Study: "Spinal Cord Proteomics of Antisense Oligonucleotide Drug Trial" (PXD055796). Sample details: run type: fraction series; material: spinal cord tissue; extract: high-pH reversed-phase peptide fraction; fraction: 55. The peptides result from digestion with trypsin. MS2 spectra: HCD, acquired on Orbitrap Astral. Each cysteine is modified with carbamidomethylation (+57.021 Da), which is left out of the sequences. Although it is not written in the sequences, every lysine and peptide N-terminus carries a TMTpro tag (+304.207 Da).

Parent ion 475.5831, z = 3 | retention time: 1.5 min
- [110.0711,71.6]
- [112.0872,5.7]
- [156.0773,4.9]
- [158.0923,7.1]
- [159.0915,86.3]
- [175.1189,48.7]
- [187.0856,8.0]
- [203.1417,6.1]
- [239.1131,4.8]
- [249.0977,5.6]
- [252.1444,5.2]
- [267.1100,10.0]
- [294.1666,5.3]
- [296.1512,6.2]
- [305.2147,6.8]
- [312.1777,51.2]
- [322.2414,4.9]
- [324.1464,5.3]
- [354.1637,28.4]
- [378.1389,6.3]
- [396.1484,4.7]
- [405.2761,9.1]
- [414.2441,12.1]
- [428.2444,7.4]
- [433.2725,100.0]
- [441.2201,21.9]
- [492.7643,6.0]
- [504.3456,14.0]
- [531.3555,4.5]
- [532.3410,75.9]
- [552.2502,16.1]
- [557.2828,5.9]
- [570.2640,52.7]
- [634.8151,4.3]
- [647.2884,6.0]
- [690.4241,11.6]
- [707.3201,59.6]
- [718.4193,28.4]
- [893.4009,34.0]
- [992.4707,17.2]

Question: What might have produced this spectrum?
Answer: QVWHEEHR
How sure: 99%
Other possibilities: none

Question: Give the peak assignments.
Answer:
  433.27 b1
  159.09 Imm-W
  532.34 b2
  110.07 Imm-H
  707.32 y5
  570.26 y4
  312.18 y2
  175.12 y1
  893.40 y6
  354.16 y5^2
  718.42 b3
  441.22 y3
  992.47 y7
  552.25 y4-18
  504.35 a2
  690.42 a3
  267.11 int HE
  405.28 a1
  428.24 b4^2
  158.09 y1-17
  305.21 tag ion
  378.14 int HEE-18
  296.15 int WH-28
  492.76 b5^2
  557.28 b6^2
  112.09 Imm-R-17
  249.10 int HE-18
  324.15 int WH
  294.17 y2-18
  239.11 int HE-28
  396.15 int HEE

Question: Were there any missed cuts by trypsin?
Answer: No missed sites.